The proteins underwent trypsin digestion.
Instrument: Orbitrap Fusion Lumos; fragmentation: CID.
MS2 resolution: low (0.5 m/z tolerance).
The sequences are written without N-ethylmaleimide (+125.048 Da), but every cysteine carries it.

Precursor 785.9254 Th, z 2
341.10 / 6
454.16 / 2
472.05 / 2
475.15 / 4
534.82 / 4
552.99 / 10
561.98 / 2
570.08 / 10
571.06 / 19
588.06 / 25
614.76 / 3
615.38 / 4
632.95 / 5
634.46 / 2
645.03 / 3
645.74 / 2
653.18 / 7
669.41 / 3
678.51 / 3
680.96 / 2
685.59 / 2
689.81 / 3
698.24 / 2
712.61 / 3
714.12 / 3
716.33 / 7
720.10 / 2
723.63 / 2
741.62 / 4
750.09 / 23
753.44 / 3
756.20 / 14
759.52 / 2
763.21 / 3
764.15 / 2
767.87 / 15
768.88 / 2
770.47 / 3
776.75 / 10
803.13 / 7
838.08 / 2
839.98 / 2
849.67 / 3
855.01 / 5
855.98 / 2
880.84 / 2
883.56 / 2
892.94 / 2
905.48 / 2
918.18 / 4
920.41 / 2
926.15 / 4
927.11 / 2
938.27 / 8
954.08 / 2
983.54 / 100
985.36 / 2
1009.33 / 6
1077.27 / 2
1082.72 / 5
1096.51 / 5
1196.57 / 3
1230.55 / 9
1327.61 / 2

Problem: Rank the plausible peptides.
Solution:
1. SGTENVPGIAGIGLASK (firm)

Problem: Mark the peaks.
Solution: 475.15: y5, 716.33: y8, 983.54: y11, 1082.72: y12, 1196.57: y13, 588.06: b6, 1096.51: b12, 698.24: y8-H2O, 472.05: b5-NH3, 570.08: b6-H2O, 571.06: b6-NH3, 776.75: precursor-H2O(2+)

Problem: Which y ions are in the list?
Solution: y5, y8, y11, y12 and y13.